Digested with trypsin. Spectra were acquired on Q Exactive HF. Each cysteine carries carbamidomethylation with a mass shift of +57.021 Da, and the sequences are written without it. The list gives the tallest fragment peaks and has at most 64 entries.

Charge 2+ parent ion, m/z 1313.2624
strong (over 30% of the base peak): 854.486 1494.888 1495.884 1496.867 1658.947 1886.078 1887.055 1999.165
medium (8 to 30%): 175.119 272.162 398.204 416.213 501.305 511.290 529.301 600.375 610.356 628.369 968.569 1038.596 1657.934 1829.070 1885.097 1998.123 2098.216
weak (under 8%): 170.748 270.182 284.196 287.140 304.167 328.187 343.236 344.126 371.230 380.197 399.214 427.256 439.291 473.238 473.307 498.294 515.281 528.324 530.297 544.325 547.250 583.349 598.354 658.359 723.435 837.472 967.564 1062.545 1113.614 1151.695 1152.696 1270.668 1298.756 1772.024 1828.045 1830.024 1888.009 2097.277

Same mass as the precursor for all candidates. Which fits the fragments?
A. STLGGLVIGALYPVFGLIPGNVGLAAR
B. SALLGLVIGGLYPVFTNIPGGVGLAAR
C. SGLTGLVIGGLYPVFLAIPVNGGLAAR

(C)
How many b and y ions does each candidate match? 11 for A, 3 for B and 19 for C.

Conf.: secure
Annotation:
175.119,y1
544.325,y6
658.359,y7
854.486,y9
967.564,y10
1038.596,y11
1151.695,y12
1298.756,y13
1494.888,y15
1657.934,y16
1828.045,y18
1885.097,y19
1998.123,y20
416.213,b5
529.301,b6
628.369,b7
968.569,b11
1658.947,b17
1772.024,b18
398.204,b5-18
511.290,b6-18
610.356,b7-18
723.435,b8-18
837.472,b10-18
1113.614,b12-18
501.305,a6
600.375,a7
270.182,internal GLV
272.162,internal GLT
371.230,internal TGLV
1152.696,y12 M+1
1495.884,y15 M+1